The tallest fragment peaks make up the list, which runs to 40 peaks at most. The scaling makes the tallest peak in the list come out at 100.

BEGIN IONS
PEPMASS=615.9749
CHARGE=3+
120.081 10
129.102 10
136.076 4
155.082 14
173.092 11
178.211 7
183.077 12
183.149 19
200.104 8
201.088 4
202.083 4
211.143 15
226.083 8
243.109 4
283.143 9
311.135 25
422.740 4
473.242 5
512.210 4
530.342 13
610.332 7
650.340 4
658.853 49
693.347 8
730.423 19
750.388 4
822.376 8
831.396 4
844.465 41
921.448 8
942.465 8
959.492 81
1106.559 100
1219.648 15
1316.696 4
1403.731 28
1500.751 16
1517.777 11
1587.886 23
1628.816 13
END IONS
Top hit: EAQNSPLFN[Deamidated]NAEINRK
P(correct): 99%
Competing matches: none found
Molecular formula: C78H124N24O28 | Calculated mass: 1844.9017 Da | Bonds covered: 10 of 15 | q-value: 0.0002 | Source protein: Vacuolar protein-sorting-associated protein 25 (LOC113501516, A0A7E5WCQ0) | Location: 52-67
Peak assignments: F immonium at 120.081, y1-H2O at 129.102, a2 at 173.092, b2-H2O at 183.077, int(PL-CO) at 183.149, int(AQ) at 200.104, b2 at 201.088, int(NS) at 202.083, int(PL) at 211.143, int(QN) at 243.109, b3-H2O at 311.135, y7++ at 422.740, int(PLFN[Deamidated]) at 473.242, b5-H2O at 512.210, y4 at 530.342, y10++ at 610.332, y11-NH3++ at 650.340, y11++ at 658.853, y6 at 730.423, y13-H2O++ at 750.388, y7 at 844.465, y8-NH3 at 942.465, y8 at 959.492, y9 at 1106.559, y10 at 1219.648, y11 at 1316.696, y12 at 1403.731, y13-NH3 at 1500.751, y13 at 1517.777, y14-NH3 at 1628.816

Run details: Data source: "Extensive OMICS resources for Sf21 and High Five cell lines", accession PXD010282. Species in the dataset: Spodoptera frugiperda and Trichoplusia ni. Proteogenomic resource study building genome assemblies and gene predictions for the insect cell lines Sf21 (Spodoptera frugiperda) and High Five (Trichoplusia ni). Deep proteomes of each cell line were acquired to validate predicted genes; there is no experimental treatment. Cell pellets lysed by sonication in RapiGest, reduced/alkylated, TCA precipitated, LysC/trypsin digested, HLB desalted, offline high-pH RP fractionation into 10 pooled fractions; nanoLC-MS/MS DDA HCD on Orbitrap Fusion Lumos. Sample details: strain: High Five; material: cells; extract: tryptic peptides, high pH reversed-phase prefractionated; method: MaxQuant Andromeda peak list, HCD FTMS. Digested with trypsin. These are deconvoluted peaks, so an ion of higher charge, the precursor included, can appear at its 1+ m/z.